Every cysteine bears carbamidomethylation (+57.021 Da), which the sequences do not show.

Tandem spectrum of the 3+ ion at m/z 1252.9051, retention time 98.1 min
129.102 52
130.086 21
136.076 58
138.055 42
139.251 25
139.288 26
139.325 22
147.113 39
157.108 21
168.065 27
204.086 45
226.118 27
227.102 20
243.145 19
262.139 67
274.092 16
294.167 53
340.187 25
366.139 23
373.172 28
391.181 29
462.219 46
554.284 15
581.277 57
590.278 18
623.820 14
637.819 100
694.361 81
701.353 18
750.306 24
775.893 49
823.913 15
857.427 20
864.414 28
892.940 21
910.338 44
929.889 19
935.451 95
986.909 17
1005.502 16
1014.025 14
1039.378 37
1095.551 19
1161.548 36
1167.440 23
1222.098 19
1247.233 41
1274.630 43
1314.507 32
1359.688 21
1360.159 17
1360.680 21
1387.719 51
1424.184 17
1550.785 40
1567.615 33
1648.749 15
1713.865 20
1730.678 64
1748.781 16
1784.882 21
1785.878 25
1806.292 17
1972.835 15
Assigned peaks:
  147.11 y1 +K
  262.14 y2 +D
  391.18 y3 +E
  462.22 y4 +A
  590.28 y5 +Q
  750.31 y6 +C
  910.34 y7 +C
  1039.38 y8 +E
  1167.44 y9 +Q
  1314.51 y10 +F
  1567.62 y13 +N[Ammonia-loss]GV
  1730.68 y14 +Y
  929.89 y15 2+ +K
  986.91 y16 2+ +N
  294.17 b2 +RH
  554.28 b4 +PY
  701.35 b5 +F
  864.41 b6 +Y
  935.45 b7 +A
  1161.55 b9 +PE
  581.28 b9 2+
  1274.63 b10 +L
  637.82 b10 2+
  1387.72 b11 +L
  694.36 b11 2+
  1550.79 b12 +Y
  775.89 b12 2+
  857.43 b13 2+ +Y
  1784.88 b14 +A
  892.94 b14 2+
  1095.55 b17 2+ +NKY
  1222.10 b20 2+ +N[Ammonia-loss]GV
  1424.18 b23 2+ +FQE
  129.10 y1-H2O
  130.09 y1-NH3
  373.17 y3-H2O
  1005.50 b16-NH3 2+
  1247.23 precursor-NH3 3+
  227.10 internal PE
  243.15 internal NK
  340.19 internal PEL
  136.08 imm(Y)
  1785.88 b14 iso1
First choice: RHPYFYAPELLYYANKYN[Ammonia-loss]GVFQECCQAEDK
Estimated confidence: likely, 70%
Other contenders: another sequence or form (unlikely, 30%)

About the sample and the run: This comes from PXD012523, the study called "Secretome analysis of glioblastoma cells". Source species: Homo sapiens. Conditioned medium filtered and concentrated (10 kDa), ethanol-precipitated, trypsin in-solution digest, SPE desalting; 1 µg peptide on nano-RSLC C18 50 cm, 180 min gradient, Q Exactive Plus, DDA top15 HCD. Sample conditions: strain: LN308 glioblastoma cell line; material: conditioned medium (secretome); medium: serum-free DMEM; extract: ethanol-precipitated proteins, tryptic digest. The proteins were cleaved with trypsin. Dissociation method: HCD.